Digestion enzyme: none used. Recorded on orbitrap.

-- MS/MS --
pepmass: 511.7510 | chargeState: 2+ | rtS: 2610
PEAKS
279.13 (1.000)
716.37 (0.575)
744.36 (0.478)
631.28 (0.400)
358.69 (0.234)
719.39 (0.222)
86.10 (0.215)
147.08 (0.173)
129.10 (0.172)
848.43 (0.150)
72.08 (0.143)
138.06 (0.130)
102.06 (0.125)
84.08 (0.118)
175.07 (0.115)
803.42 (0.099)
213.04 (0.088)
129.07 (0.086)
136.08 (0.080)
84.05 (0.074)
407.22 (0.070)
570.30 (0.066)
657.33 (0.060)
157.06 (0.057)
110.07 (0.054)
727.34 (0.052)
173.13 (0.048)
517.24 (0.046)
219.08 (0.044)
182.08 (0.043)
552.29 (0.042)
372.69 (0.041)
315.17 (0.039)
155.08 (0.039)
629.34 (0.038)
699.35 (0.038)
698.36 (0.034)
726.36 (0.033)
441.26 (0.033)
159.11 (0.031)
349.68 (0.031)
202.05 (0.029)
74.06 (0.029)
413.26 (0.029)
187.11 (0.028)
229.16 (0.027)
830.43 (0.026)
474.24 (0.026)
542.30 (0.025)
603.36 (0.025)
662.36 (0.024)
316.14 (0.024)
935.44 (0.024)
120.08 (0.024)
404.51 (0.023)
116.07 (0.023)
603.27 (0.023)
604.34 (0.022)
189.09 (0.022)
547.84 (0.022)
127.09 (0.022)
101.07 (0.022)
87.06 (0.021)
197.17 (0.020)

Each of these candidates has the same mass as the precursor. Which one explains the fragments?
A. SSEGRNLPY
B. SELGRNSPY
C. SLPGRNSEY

Candidate A. Number of matched b and y ions: 11 for A, 6 for B and 2 for C.

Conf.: very strong
Ion assignments: [(84.05, "Imm-E-H2O"), (86.10, "Imm-L/I"), (87.06, "Imm-N"), (102.06, "Imm-E"), (136.08, "Imm-Y"), (147.08, "a(2)"), (157.06, "b(2)-H2O"), (175.07, "b(2)"), (182.08, "y(1)"), (279.13, "y(2)"), (316.14, "b(6)²⁺"), (372.69, "b(7)²⁺"), (441.26, "GRNL internal"), (517.24, "b(5)"), (631.28, "b(6)"), (662.36, "y(5)"), (716.37, "a(7)"), (719.39, "y(6)"), (726.36, "b(7)-H2O"), (727.34, "b(7)-NH3"), (744.36, "b(7)"), (848.43, "y(7)")]